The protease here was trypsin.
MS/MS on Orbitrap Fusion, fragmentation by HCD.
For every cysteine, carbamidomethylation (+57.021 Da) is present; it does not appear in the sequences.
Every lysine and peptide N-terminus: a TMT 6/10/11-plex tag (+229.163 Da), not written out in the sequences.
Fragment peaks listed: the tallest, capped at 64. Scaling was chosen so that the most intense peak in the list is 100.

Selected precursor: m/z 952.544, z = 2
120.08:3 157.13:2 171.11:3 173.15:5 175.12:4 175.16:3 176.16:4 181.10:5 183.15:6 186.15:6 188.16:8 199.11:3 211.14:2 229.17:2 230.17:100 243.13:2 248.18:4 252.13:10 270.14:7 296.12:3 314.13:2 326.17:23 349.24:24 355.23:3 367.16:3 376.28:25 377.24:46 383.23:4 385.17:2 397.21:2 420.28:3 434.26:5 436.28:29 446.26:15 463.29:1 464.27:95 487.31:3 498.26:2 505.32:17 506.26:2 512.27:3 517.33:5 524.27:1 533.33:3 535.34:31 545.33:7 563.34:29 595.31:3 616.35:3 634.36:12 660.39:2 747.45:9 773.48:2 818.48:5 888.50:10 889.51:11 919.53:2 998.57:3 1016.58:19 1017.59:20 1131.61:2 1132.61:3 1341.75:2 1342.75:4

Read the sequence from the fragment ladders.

A neutral mass of 1903.073 Da follows from the precursor at m/z 952.544 with charge 2+.

Series: y; read from: C-terminus; start: water plus a proton (19.018):
y1 376.28: +357.26 = K(+229.16)
y2 505.32: +129.04 = E
y3 634.36: +129.04 = E
y4 747.45: +113.09 = L/I
y5 818.48: +71.03 = A
y6 919.53: +101.05 = T
y7 1016.58: +97.05 = P
y8 1131.61: +115.03 = D
y10 1341.75: +210.14 = a gap that fits L/I + P (order open)
End of the y ladder to MH+: 562.33 = a gap (residues unknown)

b series, N-terminal residue first, counted from a proton (1.007):
b1 377.24: +376.23 = F with the terminal +229.16
b2 464.27: +87.03 = S
b3 563.34: +99.07 = V
b4 660.39: +97.05 = P
b5 773.48: +113.09 = L/I
b6 888.50: +115.02 = D

So the match is FSVPLDPTALEEK, and its mass works out to 1903.071 Da. The masses do not tell L from I, so that choice is not read from the ladders.

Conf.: firm, 99%
Peak assignments: 120.08 immonium F | 171.11 PT-CO internal | 181.10 PT-H2O internal | 183.15 PL-CO internal | 199.11 PT internal | 211.14 PL internal | 230.17 tag ion | 243.13 LE internal | 252.13 PTA-H2O internal | 270.14 PTA internal | 296.12 DPT-H2O internal | 314.13 DPT internal | 326.17 PLD internal | 349.24 a1+ | 376.28 y1+ | 377.24 b1+ | 383.23 PTAL internal | 385.17 DPTA internal | 436.28 a2+ | 446.26 b2-H2O+ | 464.27 b2+ | 487.31 y2-H2O+ | 505.32 y2+ | 512.27 PTALE internal | 524.27 PLDPT internal | 535.34 a3+ | 545.33 b3-H2O+ | 563.34 b3+ | 595.31 PLDPTA internal | 616.35 y3-H2O+ | 634.36 y3+ | 660.39 b4+ | 747.45 y4+ | 773.48 b5+ | 818.48 y5+ | 888.50 b6+ | 889.51 b6+ isotope | 919.53 y6+ | 998.57 y7-H2O+ | 1016.58 y7+ | 1017.59 y7+ isotope | 1131.61 y8+ | 1341.75 y10+